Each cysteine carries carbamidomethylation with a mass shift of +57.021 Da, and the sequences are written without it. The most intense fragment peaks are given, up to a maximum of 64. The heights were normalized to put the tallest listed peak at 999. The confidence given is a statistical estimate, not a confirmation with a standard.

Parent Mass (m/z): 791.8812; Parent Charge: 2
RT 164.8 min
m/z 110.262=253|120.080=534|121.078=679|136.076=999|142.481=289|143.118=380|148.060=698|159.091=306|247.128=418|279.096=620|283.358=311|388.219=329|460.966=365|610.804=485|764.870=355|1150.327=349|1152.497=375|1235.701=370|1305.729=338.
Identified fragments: 148.06 -> y1 +E | 247.13 -> y2 +V | 279.10 -> b2 +YD | 1152.50 -> b11 | 120.08 -> imm. F | 136.08 -> imm. Y
Match: YDIGTGFGHFGIAVE [85%]
Formula: C74H103N17O22; Calculated monoisotopic mass: 1581.7464 Da; Error: +0.9 ppm; Cleavages seen: 4 of 14; Protein match: Lactoylglutathione lyase (LOC112282214, A0A2K1KI99); Residues: 156-170; Organism: Physcomitrium patens; Neutral mass: 1581.748 Da; Cleavage: one end was not made by the enzyme

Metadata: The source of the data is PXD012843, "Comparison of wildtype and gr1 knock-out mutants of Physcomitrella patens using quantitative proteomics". Sample species: Physcomitrium patens. The study asks how loss of the plastid/mitochondrial glutathione reductase GR1 affects the moss proteome and redox balance. Wild-type background (redox sensor line) and gr1 knockout protonema were metabolically labelled with 15N and mixed, under low light or after 1 h of high light, with one label swap per light condition. 15N metabolic labelling of protonema, mill homogenisation, SDS extraction, FASP tryptic digestion; nanoLC C18 50 cm gradient on Q Exactive Plus, positive mode, top-12 HCD data-dependent acquisition. Conditions of this sample: material: protonema; treatment: low light; mixed genotypes: wild type background (plastid roGFP2 sensor line) and gr1 knockout. Enzymatic digestion was performed using trypsin. Fragmentation by HCD.